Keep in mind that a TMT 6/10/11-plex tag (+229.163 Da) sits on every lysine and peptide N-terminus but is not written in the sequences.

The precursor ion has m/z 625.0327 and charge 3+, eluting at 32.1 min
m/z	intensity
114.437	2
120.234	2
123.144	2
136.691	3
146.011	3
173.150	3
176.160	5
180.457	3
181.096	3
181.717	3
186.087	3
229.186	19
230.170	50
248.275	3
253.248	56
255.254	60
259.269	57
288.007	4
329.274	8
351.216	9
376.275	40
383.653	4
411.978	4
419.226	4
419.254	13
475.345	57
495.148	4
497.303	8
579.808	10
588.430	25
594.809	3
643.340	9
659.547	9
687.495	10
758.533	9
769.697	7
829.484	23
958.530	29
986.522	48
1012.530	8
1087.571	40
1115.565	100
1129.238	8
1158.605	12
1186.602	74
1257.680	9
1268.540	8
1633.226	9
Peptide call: RQQSQEEAVIVK [almost certain, 99%]
Calculated monoisotopic mass: 1872.0835 Da
Precursor error: -3.8 ppm
Matched intensity: 58%
Backbone bonds with an ion: 6 of 11
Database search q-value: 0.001
Measured neutral mass: 1872.076 Da
Assignments: 376.28 (y1), 475.35 (y2), 588.43 (y3), 687.50 (y4), 758.53 (y5), 986.52 (b6), 1115.57 (b7), 1186.60 (b8), 643.34 (b9++), 497.30 (b2-NH3), 958.53 (a6), 1087.57 (a7), 1158.61 (a8), 230.17 (tag ion)

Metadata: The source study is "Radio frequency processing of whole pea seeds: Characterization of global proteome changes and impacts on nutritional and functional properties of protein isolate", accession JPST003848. Source species: Lathyrus oleraceus subsp. oleraceus. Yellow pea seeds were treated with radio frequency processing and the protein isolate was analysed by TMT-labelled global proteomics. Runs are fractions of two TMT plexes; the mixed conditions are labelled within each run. Sample details: material: seed protein isolate. For digestion, trypsin was used. Measurements were performed with Q Exactive as the instrument.